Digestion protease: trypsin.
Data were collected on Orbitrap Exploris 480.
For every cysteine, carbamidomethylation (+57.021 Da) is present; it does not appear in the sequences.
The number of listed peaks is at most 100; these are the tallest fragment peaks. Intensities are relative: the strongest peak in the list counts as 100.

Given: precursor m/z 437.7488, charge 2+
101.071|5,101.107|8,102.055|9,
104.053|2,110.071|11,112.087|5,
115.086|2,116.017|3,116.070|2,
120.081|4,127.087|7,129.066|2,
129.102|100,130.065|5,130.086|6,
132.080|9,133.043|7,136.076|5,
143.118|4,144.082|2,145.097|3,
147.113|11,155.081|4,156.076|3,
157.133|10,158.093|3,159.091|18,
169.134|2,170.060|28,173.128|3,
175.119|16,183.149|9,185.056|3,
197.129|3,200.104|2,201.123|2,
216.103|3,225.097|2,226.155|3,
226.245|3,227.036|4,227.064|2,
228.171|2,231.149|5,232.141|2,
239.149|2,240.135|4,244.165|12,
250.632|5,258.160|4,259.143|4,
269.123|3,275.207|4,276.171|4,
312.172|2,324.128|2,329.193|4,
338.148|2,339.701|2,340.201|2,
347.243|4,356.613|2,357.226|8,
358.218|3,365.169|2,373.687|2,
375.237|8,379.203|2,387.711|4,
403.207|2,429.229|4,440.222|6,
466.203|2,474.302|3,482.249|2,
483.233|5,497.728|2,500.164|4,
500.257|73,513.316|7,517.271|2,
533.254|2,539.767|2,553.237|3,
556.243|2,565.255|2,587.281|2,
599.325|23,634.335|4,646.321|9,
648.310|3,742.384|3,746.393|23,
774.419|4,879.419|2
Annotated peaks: y_1 175.119, y_2 232.141, y_4 403.207, y_5 500.257, y_5²⁺ 250.632, y_6 599.325, y_7 746.393, b_2 276.171, b_3 375.237, y_1-NH3 158.093, y_5-NH3 483.233, b_2-H2O 258.160, b_2-NH3 259.143, b_3-H2O 357.226, a_1 101.107, a_3 347.243, precursor-NH3²⁺ 429.229, PGN internal 269.123, immonium R-NH3 112.087, immonium F 120.081
Potential peptides:
#1 KFVPGNGR	near certain
Formula: C39H63N13O10; Calculated mass: 873.4821 Da; Precursor mass error: +1.1 ppm; Bonds covered: 6 of 7; Stretches of unproven order: G5-N6